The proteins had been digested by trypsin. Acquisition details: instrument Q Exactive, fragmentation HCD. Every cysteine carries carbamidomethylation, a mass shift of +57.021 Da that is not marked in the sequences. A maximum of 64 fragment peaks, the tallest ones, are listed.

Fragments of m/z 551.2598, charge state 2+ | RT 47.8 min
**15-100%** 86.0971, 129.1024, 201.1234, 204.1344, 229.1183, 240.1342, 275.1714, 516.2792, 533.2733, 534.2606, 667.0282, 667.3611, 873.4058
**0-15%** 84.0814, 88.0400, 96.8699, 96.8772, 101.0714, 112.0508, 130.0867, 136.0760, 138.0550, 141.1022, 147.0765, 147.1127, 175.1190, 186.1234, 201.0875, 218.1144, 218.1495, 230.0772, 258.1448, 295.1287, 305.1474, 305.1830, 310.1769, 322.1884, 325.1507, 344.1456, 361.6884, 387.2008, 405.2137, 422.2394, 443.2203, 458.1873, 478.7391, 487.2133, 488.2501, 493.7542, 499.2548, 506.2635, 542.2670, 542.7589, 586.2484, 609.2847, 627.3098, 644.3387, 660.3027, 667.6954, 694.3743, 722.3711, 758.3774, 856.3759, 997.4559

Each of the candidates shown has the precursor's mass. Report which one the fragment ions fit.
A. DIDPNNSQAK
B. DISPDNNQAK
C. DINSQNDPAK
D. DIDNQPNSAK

DIDNQPNSAK, choice D. Compare the matched b and y ions: 7 for A, 5 for B, 5 for C and 12 for D.

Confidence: 90%
Labelled peaks:
84.08 Imm-K-NH3
86.10 Imm-L/I
88.04 a1
101.07 Imm-Q
129.10 y1-H2O
130.09 y1-NH3
147.11 y1
201.12 a2
218.15 y2
229.12 b2
230.08 DN internal
305.18 y3
344.15 b3
458.19 b4
493.75 y9++
499.25 y5-NH3
516.28 y5
586.25 b5
627.31 y6-NH3
644.34 y6
758.38 y7
856.38 y8-NH3
873.41 y8